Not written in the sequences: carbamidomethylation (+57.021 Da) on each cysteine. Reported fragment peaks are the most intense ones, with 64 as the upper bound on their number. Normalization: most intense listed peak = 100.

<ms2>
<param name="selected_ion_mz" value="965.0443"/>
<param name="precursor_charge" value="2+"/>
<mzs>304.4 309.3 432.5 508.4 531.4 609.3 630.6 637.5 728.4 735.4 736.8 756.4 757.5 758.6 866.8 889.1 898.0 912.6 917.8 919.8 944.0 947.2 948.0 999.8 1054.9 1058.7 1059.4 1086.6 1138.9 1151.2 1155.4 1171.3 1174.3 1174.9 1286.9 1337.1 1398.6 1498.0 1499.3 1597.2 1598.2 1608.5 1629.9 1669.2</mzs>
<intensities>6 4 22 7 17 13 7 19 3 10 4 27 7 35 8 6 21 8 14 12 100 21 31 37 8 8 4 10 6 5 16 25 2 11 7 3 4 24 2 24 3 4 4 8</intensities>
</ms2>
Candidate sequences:
#1 [Delta:H(2)C(2)]-LVEQLFSSGAIQVVVASR	90%
PTMs: an acetaldehyde adduct on the N-terminus
Calculated monoisotopic mass: 1928.0731 Da
Precursor mass error: +0.5 ppm
Bonds covered: 10 of 17
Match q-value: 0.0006
Protein's organism: Homo sapiens
Ion assignments: [(999.8, "y10"), (758.6, "y7"), (756.4, "b6"), (1498.0, "b14"), (1597.2, "b15"), (432.5, "y4"), (531.4, "y5"), (609.3, "b5"), (1086.6, "y11"), (1058.7, "b10"), (912.6, "b8-H2O"), (757.5, "b6+i"), (630.6, "y6"), (1398.6, "b13"), (1598.2, "b15+i"), (728.4, "a6")]

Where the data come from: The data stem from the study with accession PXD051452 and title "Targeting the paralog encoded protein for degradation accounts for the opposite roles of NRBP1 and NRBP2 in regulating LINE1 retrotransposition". Origin (species): Homo sapiens. The sample: strain: MCF-7; material: cells; extract: immunoprecipitate, in-gel trypsin digest. Proteolytic enzyme: trypsin. Fragment tolerance: 0.5 m/z.